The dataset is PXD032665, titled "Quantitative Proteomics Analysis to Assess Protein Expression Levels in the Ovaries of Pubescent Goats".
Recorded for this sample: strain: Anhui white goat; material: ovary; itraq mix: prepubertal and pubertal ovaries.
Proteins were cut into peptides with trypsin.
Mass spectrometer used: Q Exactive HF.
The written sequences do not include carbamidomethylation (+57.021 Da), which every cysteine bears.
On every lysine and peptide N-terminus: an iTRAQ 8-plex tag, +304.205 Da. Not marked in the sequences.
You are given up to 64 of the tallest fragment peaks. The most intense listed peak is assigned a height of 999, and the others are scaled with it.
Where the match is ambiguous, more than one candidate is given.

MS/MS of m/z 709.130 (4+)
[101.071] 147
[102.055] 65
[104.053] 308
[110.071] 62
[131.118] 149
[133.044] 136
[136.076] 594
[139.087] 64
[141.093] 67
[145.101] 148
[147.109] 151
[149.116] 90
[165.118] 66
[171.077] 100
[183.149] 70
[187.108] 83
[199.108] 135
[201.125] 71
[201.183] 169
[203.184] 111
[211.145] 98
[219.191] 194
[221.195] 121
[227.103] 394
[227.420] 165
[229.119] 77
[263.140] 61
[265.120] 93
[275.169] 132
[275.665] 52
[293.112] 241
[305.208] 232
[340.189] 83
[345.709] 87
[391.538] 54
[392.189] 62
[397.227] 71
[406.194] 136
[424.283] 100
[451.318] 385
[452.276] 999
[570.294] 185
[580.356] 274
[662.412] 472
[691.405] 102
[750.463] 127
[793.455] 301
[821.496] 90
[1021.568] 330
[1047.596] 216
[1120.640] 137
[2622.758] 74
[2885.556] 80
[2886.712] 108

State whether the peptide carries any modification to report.
The answer is no.

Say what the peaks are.
y1 +K = 451.318, y2 +E = 580.356, y4 +LQ = 821.496, y6 +PE = 1047.596, b1 +F = 452.276, b3 +PL = 662.412, b4 +M = 793.455, b6 +LD = 1021.568, b7 +V = 1120.640, y3-NH3 = 691.405, y3-H2O(2+) = 345.709, a1 = 424.283, int(PL-CO) = 183.149, int(TP) = 199.108, int(LD-CO) = 201.125, int(PL) = 211.145, int(PE) = 227.103, int(LD) = 229.119, int(VY) = 263.140, int(YE) = 293.112, int(YEL) = 406.194, int(PLMLD) = 570.294, imm Q = 101.071, imm E = 102.055, imm M = 104.053, imm C(cam) = 133.044, imm Y = 136.076

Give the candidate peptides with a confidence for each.
FPLMLDVYELCTPELQEK (confidence 99%)

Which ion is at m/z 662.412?
The ion b3 gives the peak at m/z 662.412; it corresponds to the first 3 residues (FPL), charge 1+.

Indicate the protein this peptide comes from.
Ubiquitin carboxyl-terminal hydrolase 14 (A0A8C2RNT7), residues 349 to 366; number of other genes with the same peptide: 4.